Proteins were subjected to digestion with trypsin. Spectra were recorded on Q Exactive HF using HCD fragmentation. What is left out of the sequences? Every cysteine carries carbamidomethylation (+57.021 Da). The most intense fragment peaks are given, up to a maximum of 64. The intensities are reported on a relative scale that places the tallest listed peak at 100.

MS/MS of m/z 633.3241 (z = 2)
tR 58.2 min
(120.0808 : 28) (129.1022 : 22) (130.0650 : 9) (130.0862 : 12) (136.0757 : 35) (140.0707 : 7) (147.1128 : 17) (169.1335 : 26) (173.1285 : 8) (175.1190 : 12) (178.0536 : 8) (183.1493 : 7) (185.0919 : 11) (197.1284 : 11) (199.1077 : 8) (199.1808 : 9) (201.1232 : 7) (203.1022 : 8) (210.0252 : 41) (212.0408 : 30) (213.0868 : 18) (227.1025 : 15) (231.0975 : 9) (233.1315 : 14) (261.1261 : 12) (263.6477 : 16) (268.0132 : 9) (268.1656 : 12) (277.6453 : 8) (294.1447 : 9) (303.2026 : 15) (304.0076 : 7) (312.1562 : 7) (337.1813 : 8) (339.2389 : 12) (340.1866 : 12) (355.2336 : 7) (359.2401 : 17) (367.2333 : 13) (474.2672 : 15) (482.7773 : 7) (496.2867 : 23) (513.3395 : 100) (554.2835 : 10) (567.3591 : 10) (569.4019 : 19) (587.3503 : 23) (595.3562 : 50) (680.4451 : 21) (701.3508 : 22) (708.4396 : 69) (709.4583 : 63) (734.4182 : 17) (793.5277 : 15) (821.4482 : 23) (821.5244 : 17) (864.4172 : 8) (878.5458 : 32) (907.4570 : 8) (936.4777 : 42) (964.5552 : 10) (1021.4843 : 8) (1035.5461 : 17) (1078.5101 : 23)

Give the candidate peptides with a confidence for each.
ETVDSFLDLAR - secure

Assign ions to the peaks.
936.4777 y8; 120.0808 imm(F); 587.3503 y5; 821.4482 y7; 213.0868 b2-H2O; 734.4182 y6; 1035.5461 y9; 359.2401 y3; 474.2672 y4; 175.1190 y1; 231.0975 b2; 203.1022 a2; 312.1562 b3-H2O

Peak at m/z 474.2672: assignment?
It is y4 at m/z 474.2672: the last 4 residues (DLAR), charge 1+.

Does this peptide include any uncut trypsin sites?
No missed cleavages.

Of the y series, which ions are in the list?
y1, y3, y4, y5, y6, y7, y8 and y9.

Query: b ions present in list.
b2.